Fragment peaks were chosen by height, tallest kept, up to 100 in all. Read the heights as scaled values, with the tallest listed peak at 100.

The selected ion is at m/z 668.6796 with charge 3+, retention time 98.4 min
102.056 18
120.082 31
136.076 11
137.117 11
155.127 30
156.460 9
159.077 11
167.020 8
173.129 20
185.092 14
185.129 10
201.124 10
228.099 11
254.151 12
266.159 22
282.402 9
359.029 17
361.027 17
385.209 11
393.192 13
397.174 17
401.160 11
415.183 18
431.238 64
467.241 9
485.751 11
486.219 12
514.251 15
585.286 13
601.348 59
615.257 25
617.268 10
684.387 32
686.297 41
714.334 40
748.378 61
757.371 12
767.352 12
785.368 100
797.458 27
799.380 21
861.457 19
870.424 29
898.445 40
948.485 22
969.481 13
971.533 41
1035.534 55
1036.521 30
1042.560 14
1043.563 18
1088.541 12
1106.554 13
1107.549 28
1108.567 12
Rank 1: VPSTEAEALASSLM[Oxidation]GLFEK[Label:13C(6)15N(2)]
Confidence: 98%
PTMs: oxidation on M14 and a heavy SILAC label on K19 | Precursor mass error: +7.8 ppm | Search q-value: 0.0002 | Protein: Rab GDP dissociation inhibitor beta (GDI2, P50395) | Residues: 119-137 | Neutral mass: 2003.017 Da | Stretches of unproven order: V1-T4, G15-L16, F17-E18
Fragment matches: 785.368: b8; 431.238: y3; 748.378: y6; 601.348: y5; 1035.534: y9; 971.533: y9-CH4SO; 714.334: b7; 898.445: b9; 120.082: imm. F; 155.127: y1; 948.485: y8; 266.159: y2-H2O; 173.129: internal-SL-CO; 861.457: y7; 102.056: imm. E; 1043.563: y10-CH4SO 13C; 415.183: internal-PSTE; 514.251: b5; 1042.560: y10-CH4SO; 185.092: internal-PS; 1106.554: y10; 585.286: b6; 969.481: b10; 1088.541: y10-H2O; 757.371: a8; 486.219: internal-PSTEA; 767.352: b8-H2O; 385.209: b4; 159.077: internal-AS; 137.117: y1-H2O; 201.124: internal-SL; 185.129: internal-AL

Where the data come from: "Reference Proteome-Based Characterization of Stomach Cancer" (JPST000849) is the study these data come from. Sample origin: Homo sapiens. Sample details: strain: SNU-16; material: cells; health: stomach cancer; fraction: fraction 6. Digested with trypsin. MS/MS on Q Exactive, fragmentation by HCD.